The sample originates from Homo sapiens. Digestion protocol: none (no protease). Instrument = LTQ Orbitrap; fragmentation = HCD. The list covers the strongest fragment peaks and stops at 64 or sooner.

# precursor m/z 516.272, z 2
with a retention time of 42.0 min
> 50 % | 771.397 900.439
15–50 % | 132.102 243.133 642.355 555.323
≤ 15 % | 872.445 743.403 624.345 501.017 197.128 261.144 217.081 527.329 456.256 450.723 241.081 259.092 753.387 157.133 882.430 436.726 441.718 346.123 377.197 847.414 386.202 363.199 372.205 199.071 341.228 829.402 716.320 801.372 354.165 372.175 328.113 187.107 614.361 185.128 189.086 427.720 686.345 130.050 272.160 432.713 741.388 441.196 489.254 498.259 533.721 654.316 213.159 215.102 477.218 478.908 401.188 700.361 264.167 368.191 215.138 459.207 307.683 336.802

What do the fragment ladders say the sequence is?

The precursor ion (m/z 516.272, charge 2+) has a neutral mass of 1030.529 Da.

The y ions, taken from the C-terminus, build up from water plus a proton (19.018):
y1 132.102: +113.084 = L/I
y2 261.144: +129.042 = E
y4 477.218: +216.074 = a mass that would fit C + L/I, or D + T, or E + S
y ion 847.414: +370.196 = unidentified residues
Beyond the last y ion, up to the whole peptide (MH+): 184.12 = a mass that would fit A + L/I

With a proton (1.007) as the starting point, the b ladder from the N-terminus reads:
b2 185.128: +184.121 = a mass that would fit A + L/I
b3 341.228: +156.100 = R
b4 456.256: +115.028 = D
b5 555.323: +99.067 = V
b6 642.355: +87.032 = S
b7 771.397: +129.042 = E
b8 900.439: +129.042 = E
Step from the final b ion to the whole peptide (MH+ - H2O): 113.09 = L/I

Partial sequence: [184.121 Da]RDVSEEL. Each L may be isoleucine.

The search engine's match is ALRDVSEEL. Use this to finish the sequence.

The gap of 184.121 is AL, calculated 184.121.
Total: 1030.529 Da calculated, 1030.529 Da from the precursor.

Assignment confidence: 99%
Ion assignments:
- b7, 771.397
- b8, 900.439
- y1, 132.102
- y2-H2O, 243.133
- b6, 642.355
- b5, 555.323
- a8, 872.445
- a7, 743.403
- b6-H2O, 624.345
- y2, 261.144
- internal SE, 217.081
- a5, 527.329
- b4, 456.256
- b8++, 450.723
- internal EE-H2O, 241.081
- internal EE, 259.092
- b7-H2O, 753.387
- a2, 157.133
- b8-H2O, 882.430
- b8-H2O++, 441.718
- internal SEE, 346.123
- b7-H2O++, 377.197
- y7, 847.414
- b7++, 386.202
- internal SE-H2O, 199.071
- b3, 341.228
- y7-H2O, 829.402
- y3-H2O, 372.175
- internal SEE-H2O, 328.113
- internal VS, 187.107
- a6, 614.361
- b2, 185.128
- internal SE-CO, 189.086
- internal DV, 215.102
- y4, 477.218
- y4-H2O, 459.207